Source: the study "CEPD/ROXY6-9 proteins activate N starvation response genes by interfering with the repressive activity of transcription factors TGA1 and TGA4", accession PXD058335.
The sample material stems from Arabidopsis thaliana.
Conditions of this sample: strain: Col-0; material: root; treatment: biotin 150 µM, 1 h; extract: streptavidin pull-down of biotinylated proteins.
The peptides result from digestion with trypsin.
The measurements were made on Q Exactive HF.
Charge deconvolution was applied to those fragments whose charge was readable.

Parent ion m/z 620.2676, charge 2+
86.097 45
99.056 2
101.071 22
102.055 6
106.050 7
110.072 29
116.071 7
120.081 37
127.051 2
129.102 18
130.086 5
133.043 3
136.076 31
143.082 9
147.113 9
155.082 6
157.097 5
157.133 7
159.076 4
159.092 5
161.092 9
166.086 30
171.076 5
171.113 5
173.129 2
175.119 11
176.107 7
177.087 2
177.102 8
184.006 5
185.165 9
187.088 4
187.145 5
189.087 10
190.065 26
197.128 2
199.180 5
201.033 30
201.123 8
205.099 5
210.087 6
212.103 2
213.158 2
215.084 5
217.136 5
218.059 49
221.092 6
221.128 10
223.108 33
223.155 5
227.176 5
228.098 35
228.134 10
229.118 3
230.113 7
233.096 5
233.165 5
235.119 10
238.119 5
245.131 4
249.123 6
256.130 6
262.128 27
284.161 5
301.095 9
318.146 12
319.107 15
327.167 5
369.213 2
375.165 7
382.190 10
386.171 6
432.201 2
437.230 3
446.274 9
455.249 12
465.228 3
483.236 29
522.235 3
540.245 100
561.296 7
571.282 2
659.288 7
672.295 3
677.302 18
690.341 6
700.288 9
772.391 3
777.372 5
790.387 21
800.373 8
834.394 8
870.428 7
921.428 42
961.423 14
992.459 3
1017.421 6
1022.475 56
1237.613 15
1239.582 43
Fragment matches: 166.086: y1 +F; 223.108: y2 +G; 386.171: y3 +Y; 540.245: y5 +PG; 677.302: y6 +H; 790.387: y7 +L; 921.428: y8 +M; 1022.475: y9 +T; 218.059: b2 +GC(cam); 319.107: b3 +T; 700.288: b6 +MLH; 1017.421: b9 +PGY; 205.099: y2-H2O; 301.095: b3-H2O; 190.065: a2; 672.295: a6; 155.082: int. PG; 215.084: int. TM-H2O; 217.136: int. ML-CO; 221.092: int. GY; 233.096: int. TM; 235.119: int. HP; 245.131: int. ML; 318.146: int. PGY; 375.165: int. PGYG; 382.190: int. MLH; 483.236: int. TMLH; 86.097: L/I immonium; 110.072: H immonium; 120.081: F immonium; 133.043: C(cam) immonium; 136.076: Y immonium
Plausible peptides:
  GC(cam)TMLHPGYGF, 0.99
Modifications: carbamidomethylation on C2 | Molecular formula: C55H78N14O15S2 | Calculated mass: 1238.5213 Da | Error: -0.5 ppm | Intensity explained: 55% | Cleavages seen: 8 of 10 | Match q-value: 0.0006 | Stretches of unproven order: G1-C2, P7-G8